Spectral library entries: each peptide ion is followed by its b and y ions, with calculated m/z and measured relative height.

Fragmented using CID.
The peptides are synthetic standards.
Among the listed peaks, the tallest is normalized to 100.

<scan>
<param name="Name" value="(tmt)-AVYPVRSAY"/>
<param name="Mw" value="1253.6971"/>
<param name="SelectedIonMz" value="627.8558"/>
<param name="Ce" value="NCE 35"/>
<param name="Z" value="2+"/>
<mz>182.08 253.12 301.21 400.28 428.22 458.28 501.80 537.32 563.34 595.32 660.39 692.37 759.46 855.44 954.50</mz>
<intensity>1 3 48 57 1 68 26 33 100 4 6 51 42 59 52</intensity>
<ann>"y1+" "y2+" "b1+" "b2+" "y7++" "b6++" "b7++" "b8++" "b3+" "y5+" "b4+" "y6+" "b5+" "y7+" "y8+"</ann>
</scan>

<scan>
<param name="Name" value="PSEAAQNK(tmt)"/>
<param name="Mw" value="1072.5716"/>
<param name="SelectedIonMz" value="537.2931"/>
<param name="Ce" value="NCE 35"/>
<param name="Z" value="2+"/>
<mz>185.09 314.13 345.21 376.28 380.73 385.17 445.25 456.21 488.77 490.32 584.27 618.38 689.41 698.31 760.45 889.49 976.53</mz>
<intensity>7 21 4 49 5 33 11 33 32 100 31 96 73 11 41 13 6</intensity>
<ann>"b2+" "b3+" "y4++" "y1+" "y5++" "b4+" "y6++" "b5+" "y7++" "y2+" "b6+" "y3+" "y4+" "b7+" "y5+" "y6+" "y7+"</ann>
</scan>

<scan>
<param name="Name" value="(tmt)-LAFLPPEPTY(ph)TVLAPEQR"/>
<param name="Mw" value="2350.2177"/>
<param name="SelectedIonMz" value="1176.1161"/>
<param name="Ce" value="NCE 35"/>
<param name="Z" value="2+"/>
<mz>343.25 414.29 529.27 561.36 600.31 674.44 713.39 771.50 812.46 839.40 895.94 913.51 969.47 997.59 1094.64 1156.54 1257.59 1354.64 1483.68 1580.74 1638.84 1677.79 1751.92 1790.87 1822.96 1937.94</mz>
<intensity>5 19 16 49 10 87 4 2 2 8 1 2 1 9 2 3 2 15 7 20 2 100 7 5 13 3</intensity>
<ann>"b1+" "b2+" "y4+" "b3+" "y5+" "b4+" "y6+" "b5+" "y7+" "y14++" "y15++" "y8+" "y16++" "b7+" "b8+" "y9+" "y10+" "y11+" "y12+" "y13+" "b12+" "y14+" "b13+" "y15+" "b14+" "y16+"</ann>
</scan>

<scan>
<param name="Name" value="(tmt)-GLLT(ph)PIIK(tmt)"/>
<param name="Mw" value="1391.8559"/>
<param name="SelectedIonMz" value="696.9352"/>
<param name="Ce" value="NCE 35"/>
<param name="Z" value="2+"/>
<mz>287.19 376.28 400.28 440.76 489.36 513.36 602.44 699.50 880.51 904.51 993.59 1017.59 1106.68</mz>
<intensity>8 100 26 1 98 37 34 15 2 15 8 22 2</intensity>
<ann>"b1+" "y1+" "b2+" "y5++" "y2+" "b3+" "y3+" "y4+" "y5+" "b6+" "y6+" "b7+" "y7+"</ann>
</scan>

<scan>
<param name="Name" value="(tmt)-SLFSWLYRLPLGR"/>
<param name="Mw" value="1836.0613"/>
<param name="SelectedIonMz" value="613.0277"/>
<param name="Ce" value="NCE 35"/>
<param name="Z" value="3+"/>
<mz>175.12 221.64 232.14 278.18 317.20 345.22 356.23 430.29 437.77 442.28 494.31 555.36 577.35 587.35 630.86 641.86 664.39 698.40 704.40 711.46 746.93 760.94 803.47 831.98 850.47 874.53 963.55 987.61 1126.61</mz>
<intensity>5 3 4 3 11 5 5 19 11 95 7 76 35 11 9 75 63 33 20 3 16 33 63 100 60 4 39 1 7</intensity>
<ann>"y1+" "y4++" "y2+" "y5++" "b1+" "y3+" "y6++" "b2+" "y7++" "y4+" "y8++" "y5+" "b3+" "y9++" "y10++" "b8++" "b4+" "b9++" "y11++" "y6+" "b10++" "y12++" "b11++" "b12++" "b5+" "y7+" "b6+" "y8+" "b7+"</ann>
</scan>

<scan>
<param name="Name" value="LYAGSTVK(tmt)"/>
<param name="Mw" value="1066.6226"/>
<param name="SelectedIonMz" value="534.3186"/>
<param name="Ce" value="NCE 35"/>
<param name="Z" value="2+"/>
<mz>277.15 332.22 348.19 376.28 396.24 405.21 475.34 477.78 492.25 576.39 593.29 663.42 692.36 720.45 791.48</mz>
<intensity>23 20 13 100 22 9 50 10 14 31 16 16 32 28 36</intensity>
<ann>"b2+" "y4++" "b3+" "y1+" "y6++" "b4+" "y2+" "y7++" "b5+" "y3+" "b6+" "y4+" "b7+" "y5+" "y6+"</ann>
</scan>

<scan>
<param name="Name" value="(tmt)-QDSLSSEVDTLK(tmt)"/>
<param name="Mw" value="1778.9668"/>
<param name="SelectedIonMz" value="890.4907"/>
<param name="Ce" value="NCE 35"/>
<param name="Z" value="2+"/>
<mz>358.23 376.28 473.26 489.36 554.31 560.29 590.41 654.37 673.37 705.43 711.88 760.40 804.50 847.44 933.55 976.48 1020.58 1075.55 1107.61 1190.57 1220.69 1291.62 1307.73 1404.71 1422.75</mz>
<intensity>10 36 54 10 3 17 98 1 18 20 1 22 23 18 9 34 20 18 32 100 12 9 62 19 23</intensity>
<ann>"b1+" "y1+" "b2+" "y2+" "y8++" "b3+" "y3+" "y10++" "b4+" "y4+" "y11++" "b5+" "y5+" "b6+" "y6+" "b7+" "y7+" "b8+" "y8+" "b9+" "y9+" "b10+" "y10+" "b11+" "y11+"</ann>
</scan>

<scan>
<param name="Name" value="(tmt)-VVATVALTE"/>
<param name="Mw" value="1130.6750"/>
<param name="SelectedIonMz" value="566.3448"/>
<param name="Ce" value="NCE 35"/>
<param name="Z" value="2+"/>
<mz>249.11 362.19 433.23 499.34 532.30 699.46 770.50 883.58 984.63</mz>
<intensity>58 12 12 8 4 15 38 100 4</intensity>
<ann>"y2+" "y3+" "y4+" "b3+" "y5+" "b5+" "b6+" "b7+" "b8+"</ann>
</scan>

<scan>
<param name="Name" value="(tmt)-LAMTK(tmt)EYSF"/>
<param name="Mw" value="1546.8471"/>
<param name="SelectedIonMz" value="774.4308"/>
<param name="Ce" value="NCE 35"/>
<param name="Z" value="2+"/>
<mz>343.25 414.29 416.18 451.74 502.32 545.33 566.84 567.79 603.31 646.38 648.38 691.89 902.48 1003.53 1132.68 1134.57 1205.61</mz>
<intensity>35 25 2 3 23 33 85 12 6 10 100 79 13 22 2 23 51</intensity>
<ann>"b1+" "b2+" "y3+" "y5++" "b5++" "b3+" "b6++" "y7++" "y8++" "b4+" "b7++" "b8++" "y5+" "y6+" "b6+" "y7+" "y8+"</ann>
</scan>